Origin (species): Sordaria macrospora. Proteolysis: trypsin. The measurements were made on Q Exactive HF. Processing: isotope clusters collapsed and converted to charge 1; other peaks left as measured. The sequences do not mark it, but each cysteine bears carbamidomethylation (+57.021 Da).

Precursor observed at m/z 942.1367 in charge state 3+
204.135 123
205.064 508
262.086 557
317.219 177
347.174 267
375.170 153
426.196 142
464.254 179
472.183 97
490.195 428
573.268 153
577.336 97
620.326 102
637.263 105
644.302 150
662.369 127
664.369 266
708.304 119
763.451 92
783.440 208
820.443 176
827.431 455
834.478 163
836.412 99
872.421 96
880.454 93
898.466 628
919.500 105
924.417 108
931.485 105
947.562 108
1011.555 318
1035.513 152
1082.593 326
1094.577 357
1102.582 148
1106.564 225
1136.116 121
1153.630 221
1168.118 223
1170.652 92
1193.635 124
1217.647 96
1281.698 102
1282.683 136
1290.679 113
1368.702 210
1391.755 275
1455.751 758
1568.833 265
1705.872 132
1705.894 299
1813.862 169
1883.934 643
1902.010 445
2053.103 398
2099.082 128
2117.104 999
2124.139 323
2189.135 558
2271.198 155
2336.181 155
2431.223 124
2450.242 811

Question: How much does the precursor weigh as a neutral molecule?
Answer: Neutral mass: 2823.388 Da; formula: (m/z − 1.00728) × 3.

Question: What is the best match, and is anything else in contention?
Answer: M(ox)GGLDFAGGTPVHISSGAAALAYSLM(ox)LGK, 99%

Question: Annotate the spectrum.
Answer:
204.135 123 y2
205.064 508 b2
262.086 557 b3
317.219 177 y3
347.174 267 a4
375.170 153 b4
426.196 142 b5-64
464.254 179 y4
472.183 97 b5-18
490.195 428 b5
573.268 153 b6-64
577.336 97 y5
620.326 102 ?
637.263 105 b6
644.302 150 b7-64
662.369 127 ?
664.369 266 y6
708.304 119 b7
763.451 92 ?
783.440 208 ?
820.443 176 ?
827.431 455 y7
834.478 163 y8-64
836.412 99 ?
872.421 96 ?
880.454 93 y8-18
898.466 628 y8
919.500 105 ?
924.417 108 ?
931.485 105 ?
947.562 108 y9-64
1011.555 318 y9
1035.513 152 ?
1082.593 326 y10
1094.577 357 y23^2
1102.582 148 ?
1106.564 225 ?
1136.116 121 y24-64^2
1153.630 221 y11
1168.118 223 y24^2
1170.652 92 ?
1193.635 124 ?
1217.647 96 ?
1281.698 102 y13
1282.683 136 ?
1290.679 113 ?
1368.702 210 ?
1391.755 275 y15-64
1455.751 758 y15
1568.833 265 y16
1705.872 132 ?
1705.894 299 y17
1813.862 169 b20
1883.934 643 ?
1902.010 445 y19
2053.103 398 y22-64
2099.082 128 y22-18
2117.104 999 y22
2124.139 323 y23-64
2189.135 558 ?
2271.198 155 ?
2336.181 155 ?
2431.223 124 ?
2450.242 811 y25